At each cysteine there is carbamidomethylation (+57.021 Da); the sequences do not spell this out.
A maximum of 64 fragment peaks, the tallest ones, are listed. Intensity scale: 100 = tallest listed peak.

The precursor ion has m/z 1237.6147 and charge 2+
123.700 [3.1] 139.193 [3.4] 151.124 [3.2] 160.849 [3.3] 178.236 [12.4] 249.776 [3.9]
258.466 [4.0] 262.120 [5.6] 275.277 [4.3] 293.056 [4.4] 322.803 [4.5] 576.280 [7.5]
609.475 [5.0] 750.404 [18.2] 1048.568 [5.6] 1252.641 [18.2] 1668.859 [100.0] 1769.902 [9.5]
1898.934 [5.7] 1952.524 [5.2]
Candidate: NFSNLETPGYVGFANLPNQVHR [strong]
Calculated monoisotopic mass: 2473.2139 Da | Mass error: +0.4 ppm | Intensity explained: 75% | Backbone bonds with an ion: 7 of 21 | Neutral mass: 2473.215 Da | Order not fixed by the main ion series: N1-F2, S3-L5, P8-V11, G12-F13, A14-L16, P17-R22
Peak identities:
1668.859 → y15
750.404 → y6
1252.641 → y11
1769.902 → y16
576.280 → b5
1898.934 → y17
1048.568 → y9
262.120 → b2

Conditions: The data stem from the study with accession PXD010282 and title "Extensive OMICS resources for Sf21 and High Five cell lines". The study covers Spodoptera frugiperda and Trichoplusia ni. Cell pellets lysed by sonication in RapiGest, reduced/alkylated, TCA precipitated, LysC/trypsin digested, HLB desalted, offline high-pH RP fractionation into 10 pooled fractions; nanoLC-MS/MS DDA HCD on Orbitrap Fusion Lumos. Conditions of this sample: strain: High Five; material: cells; extract: tryptic peptides, high pH reversed-phase prefractionated; method: MaxQuant Andromeda peak list, HCD FTMS. The peptides come from proteins digested with trypsin. Peaks come from MaxQuant's processed lists, in which most multiply charged fragments are given as 1+.